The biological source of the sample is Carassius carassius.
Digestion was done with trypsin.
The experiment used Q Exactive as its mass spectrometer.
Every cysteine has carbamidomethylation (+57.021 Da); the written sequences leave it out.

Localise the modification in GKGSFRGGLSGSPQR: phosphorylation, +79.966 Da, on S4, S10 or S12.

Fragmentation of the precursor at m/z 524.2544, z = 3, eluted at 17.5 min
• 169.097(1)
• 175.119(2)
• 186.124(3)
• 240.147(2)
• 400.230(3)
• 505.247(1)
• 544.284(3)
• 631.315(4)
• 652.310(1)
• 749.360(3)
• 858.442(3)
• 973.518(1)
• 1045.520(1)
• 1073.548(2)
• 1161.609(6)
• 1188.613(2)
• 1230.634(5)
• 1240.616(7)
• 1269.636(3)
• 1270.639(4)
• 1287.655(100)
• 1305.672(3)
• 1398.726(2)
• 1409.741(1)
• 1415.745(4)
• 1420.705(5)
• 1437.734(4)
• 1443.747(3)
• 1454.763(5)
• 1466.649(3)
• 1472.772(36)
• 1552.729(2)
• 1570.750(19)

The evidence from y6 at 631.315, y9 at 858.442 and y11 at 1161.609 fits S4 and not S10. ion(s): y5 at 544.284, y6 at 631.315 and y11 at 1161.609 | fits: S4 | does not fit: S12. GKGS[Phospho]FRGGLSGSPQR, with S4 as the site.

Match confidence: 99%
Marked peaks: 175.119 y1; 400.230 y3; 544.284 y5; 631.315 y6; 858.442 y9; 1161.609 y11; 505.247 y14+++; 186.124 b2; 1230.634 y12-H3PO4; 1287.655 y13-H3PO4; 1415.745 y14-H3PO4; 169.097 b2-NH3; 1073.548 b12-H3PO4; 1570.750 p